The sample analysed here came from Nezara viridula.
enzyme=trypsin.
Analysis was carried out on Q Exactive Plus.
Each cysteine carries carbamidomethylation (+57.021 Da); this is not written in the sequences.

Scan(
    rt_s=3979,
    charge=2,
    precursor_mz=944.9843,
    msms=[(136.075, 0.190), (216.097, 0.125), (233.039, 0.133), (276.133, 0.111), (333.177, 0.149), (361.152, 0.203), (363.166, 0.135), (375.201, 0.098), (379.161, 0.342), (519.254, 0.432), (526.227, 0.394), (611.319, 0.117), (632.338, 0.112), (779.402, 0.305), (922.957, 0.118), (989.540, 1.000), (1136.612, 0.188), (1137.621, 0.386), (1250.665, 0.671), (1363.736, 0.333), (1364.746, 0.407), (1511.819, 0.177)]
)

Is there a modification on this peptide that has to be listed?
Negative.

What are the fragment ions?
- y3, 333.177
- y4, 519.254
- y5, 632.338
- y6, 779.402
- y8, 989.540
- y9, 1136.612
- y10, 1250.665
- y11, 1363.736
- b3, 379.161
- b4, 526.227
- b3-H2O, 361.152
- internal SQ, 216.097
- internal QF, 276.133
- internal SQF, 363.166
- internal FIN, 375.201
- immonium Y, 136.075
- y11 13C, 1364.746

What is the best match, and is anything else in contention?
YSQFINFPIFLWADK
Match confidence: 99%

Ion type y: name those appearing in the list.
y3, y4, y5, y6, y8, y9, y10 and y11.

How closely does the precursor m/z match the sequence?
Theoretical m/z = 944.9853, thus error = -1.0 ppm.

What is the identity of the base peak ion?
The ion y8 gives the peak at m/z 989.540; it corresponds to the last 8 residues (PIFLWADK), charge 1+.